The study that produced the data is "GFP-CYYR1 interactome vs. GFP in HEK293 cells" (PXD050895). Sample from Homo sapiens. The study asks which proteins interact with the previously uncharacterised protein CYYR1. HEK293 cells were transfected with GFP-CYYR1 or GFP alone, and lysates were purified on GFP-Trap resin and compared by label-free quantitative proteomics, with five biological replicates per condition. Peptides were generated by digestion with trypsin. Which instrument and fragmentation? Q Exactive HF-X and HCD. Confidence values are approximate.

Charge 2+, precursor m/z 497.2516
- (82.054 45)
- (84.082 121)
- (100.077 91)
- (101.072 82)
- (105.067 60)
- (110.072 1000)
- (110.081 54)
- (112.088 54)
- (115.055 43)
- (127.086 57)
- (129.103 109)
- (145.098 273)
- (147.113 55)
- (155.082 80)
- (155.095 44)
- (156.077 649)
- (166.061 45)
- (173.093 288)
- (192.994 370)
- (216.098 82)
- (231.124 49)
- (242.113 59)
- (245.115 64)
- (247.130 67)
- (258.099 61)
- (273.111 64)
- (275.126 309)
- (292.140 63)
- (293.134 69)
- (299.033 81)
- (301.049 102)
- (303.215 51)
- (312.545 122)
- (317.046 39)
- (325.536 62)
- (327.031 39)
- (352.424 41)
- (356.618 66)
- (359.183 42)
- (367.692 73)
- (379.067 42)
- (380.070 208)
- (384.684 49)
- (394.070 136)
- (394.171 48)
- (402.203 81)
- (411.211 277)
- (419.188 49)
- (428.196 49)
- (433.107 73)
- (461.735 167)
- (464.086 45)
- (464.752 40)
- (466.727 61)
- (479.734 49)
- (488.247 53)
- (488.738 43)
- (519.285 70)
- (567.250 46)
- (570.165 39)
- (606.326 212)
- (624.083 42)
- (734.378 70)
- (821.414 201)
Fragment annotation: 147.113 [y1 +K], 303.215 [y2 +R], 519.285 [y4 +SE], 606.326 [y5 +S], 734.378 [y6 +Q], 367.692 [y6^2+], 821.414 [y7 +S], 411.211 [y7^2+], 461.735 [y8^2+ +T], 173.093 [b2 +AT], 129.103 [y1-H2O], 359.183 [y6-NH3^2+], 402.203 [y7-H2O^2+], 155.082 [b2-H2O], 242.113 [b3-H2O], 145.098 [a2], 488.247 [precursor-H2O^2+], 488.738 [precursor-NH3^2+], 84.082 [Imm-K-NH3], 101.072 [Imm-Q], 112.088 [Imm-R-NH3]
Match: ATSQSSERK
Conf.: 99%
Close rivals: n/a
PTMs: none | Elemental formula: C38H68N14O17 | Calculated mass: 992.4887 Da | Share of listed intensity explained: 34% | Backbone bonds with an ion: 7 of 8 | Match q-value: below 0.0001 | Protein match: StAR-related lipid transfer protein 7, mitochondrial (STARD7, Q9NQZ5)